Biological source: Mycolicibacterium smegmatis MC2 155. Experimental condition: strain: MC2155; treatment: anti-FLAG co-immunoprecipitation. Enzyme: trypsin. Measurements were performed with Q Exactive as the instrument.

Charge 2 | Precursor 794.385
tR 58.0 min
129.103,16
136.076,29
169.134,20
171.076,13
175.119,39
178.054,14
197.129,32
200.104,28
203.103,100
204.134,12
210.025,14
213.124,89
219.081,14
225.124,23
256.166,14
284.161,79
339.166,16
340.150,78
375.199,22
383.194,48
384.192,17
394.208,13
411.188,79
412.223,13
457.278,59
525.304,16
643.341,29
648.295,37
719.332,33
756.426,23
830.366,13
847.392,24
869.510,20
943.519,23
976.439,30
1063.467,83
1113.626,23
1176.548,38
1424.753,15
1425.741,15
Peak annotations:
y1 +R: 175.12
y3 +AE: 375.20
y6 +GSE: 648.30
y7 +A: 719.33
y8 +Q: 847.39
y9 +E: 976.44
y10 +S: 1063.47
y11 +L: 1176.55
b2 +[+27.9949]-IA: 213.12
b3 +A: 284.16
b4 +Q: 412.22
b5 +L: 525.30
y8-NH3: 830.37
b4-H2O: 394.21
a3: 256.17
int AQ: 200.10
Proposed peptide: [+27.9949]-IAAQLSEQAGSEAER [80%]; else another sequence or form [20%]
Observed mass: 1586.755 Da